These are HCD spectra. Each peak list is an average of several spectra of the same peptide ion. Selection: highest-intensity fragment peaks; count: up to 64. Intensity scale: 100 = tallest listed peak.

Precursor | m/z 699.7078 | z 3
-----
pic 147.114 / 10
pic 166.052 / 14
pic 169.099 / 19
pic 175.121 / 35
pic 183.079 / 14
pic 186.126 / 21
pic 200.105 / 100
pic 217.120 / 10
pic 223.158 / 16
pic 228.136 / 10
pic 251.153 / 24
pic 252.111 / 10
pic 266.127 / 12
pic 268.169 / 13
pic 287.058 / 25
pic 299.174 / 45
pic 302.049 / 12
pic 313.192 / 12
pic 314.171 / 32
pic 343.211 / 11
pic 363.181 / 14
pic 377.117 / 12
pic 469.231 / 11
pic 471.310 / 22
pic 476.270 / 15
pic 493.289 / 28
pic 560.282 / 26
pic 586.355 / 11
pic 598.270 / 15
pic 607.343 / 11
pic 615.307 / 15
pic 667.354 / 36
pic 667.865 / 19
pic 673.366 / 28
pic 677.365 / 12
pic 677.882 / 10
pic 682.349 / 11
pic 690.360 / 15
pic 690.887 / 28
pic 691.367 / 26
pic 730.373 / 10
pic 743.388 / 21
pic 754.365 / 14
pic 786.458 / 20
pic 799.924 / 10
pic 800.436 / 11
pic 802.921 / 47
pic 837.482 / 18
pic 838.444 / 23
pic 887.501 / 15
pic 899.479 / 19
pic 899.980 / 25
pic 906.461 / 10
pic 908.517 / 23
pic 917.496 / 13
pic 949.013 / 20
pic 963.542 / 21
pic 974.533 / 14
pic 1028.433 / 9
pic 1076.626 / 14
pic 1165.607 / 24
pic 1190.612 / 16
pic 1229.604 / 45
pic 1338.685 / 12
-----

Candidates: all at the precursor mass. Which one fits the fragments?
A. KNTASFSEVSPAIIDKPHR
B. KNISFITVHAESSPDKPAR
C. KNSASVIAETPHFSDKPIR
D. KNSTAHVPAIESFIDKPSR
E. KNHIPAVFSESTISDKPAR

Choice E (KNHIPAVFSESTISDKPAR).

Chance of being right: 0.99
Annotated peaks: 175.121 -> y1, 343.211 -> y3, 471.310 -> y4, 673.366 -> y6, 786.458 -> y7, 887.501 -> y8, 974.533 -> y9, 1190.612 -> y11, 802.921 -> y15²⁺, 493.289 -> b4, 363.181 -> b3-NH3, 476.270 -> b4-NH3, 917.496 -> b17-H2O²⁺, 268.169 -> int PAV